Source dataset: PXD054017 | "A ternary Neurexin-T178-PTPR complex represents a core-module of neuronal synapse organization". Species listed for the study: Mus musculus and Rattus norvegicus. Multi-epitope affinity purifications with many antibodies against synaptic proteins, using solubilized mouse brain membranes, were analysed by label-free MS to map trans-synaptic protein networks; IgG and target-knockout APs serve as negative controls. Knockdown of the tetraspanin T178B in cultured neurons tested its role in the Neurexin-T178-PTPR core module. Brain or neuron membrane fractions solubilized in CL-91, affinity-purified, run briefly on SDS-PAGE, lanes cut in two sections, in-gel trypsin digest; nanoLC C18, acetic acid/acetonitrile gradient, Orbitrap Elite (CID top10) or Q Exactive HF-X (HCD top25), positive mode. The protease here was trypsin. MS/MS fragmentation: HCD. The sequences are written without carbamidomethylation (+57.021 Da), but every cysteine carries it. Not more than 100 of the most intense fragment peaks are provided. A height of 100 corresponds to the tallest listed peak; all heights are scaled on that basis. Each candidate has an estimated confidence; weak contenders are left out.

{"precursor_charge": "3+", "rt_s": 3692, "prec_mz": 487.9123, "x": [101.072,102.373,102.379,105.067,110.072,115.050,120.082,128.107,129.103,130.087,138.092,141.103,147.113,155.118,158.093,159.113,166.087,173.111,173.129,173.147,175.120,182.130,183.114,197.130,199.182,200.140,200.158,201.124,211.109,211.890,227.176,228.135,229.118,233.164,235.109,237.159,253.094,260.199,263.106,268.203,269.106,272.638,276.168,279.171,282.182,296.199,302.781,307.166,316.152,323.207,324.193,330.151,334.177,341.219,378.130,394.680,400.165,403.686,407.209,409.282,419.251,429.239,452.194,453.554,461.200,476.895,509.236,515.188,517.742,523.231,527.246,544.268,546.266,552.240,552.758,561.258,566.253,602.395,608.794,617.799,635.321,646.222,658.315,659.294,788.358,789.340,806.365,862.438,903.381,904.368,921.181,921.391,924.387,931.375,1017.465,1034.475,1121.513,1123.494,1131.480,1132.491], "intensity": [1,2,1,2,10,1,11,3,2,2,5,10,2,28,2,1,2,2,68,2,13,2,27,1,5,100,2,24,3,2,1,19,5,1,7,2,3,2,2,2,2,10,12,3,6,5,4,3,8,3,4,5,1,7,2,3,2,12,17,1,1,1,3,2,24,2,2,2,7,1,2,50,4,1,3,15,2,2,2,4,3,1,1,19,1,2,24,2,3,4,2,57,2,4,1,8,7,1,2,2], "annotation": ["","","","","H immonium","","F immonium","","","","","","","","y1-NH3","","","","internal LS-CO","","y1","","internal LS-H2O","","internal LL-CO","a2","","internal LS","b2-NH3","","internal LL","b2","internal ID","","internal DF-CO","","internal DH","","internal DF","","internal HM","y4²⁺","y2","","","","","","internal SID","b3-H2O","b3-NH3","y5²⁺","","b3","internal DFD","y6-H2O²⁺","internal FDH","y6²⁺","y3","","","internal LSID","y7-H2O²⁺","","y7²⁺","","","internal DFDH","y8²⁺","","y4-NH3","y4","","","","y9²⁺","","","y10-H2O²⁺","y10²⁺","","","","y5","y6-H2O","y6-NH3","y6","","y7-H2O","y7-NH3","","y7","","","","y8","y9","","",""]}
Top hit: NLLSIDFDHMTR (prob. 99%)
Mods: none | Molecular formula: C63H100N18O20S | Calculated monoisotopic mass: 1460.7082 Da | Precursor mass error: +4.7 ppm | Share of listed intensity explained: 81% | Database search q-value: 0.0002 | Precursor neutral mass: 1460.715 Da